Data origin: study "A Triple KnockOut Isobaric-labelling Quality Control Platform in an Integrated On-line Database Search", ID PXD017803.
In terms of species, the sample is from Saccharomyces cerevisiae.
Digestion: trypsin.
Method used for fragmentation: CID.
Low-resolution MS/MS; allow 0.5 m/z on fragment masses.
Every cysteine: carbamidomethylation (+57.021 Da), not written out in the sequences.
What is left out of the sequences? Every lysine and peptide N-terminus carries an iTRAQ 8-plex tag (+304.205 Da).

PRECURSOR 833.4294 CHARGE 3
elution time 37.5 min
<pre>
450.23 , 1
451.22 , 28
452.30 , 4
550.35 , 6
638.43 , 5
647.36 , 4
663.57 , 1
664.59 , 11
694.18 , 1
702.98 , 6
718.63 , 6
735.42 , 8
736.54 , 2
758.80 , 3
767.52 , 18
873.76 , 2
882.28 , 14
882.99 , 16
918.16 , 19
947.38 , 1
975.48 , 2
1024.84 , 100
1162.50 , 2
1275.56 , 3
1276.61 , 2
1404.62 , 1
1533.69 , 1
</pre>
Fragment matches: 1024.84 b15 2+; 451.22 y1; 918.16 b13 2+; 767.52 b10 2+ or y11-H2O 2+; 882.28 b12 2+; 664.59 y3; 735.42 y4; 702.98 b9 2+; 550.35 y2; 638.43 b8 2+; 452.30 y1 isotope; 647.36 y3-NH3; 1275.56 b8; 1162.50 b7; 1276.61 b8 isotope; 736.54 y4 isotope; 947.38 b5; 1404.62 b9; 1533.69 b10
Best match: PWDDETNLEEMVANVK (secure, 99%)
Calculated mass: 2497.2620 Da
Precursor error: +1.7 ppm
Matched intensity: 88%
Bond coverage: 9 of 15
Taxon: Saccharomyces cerevisiae
Order not fixed by the main ion series: P1-E5, T6-N7, M11-V12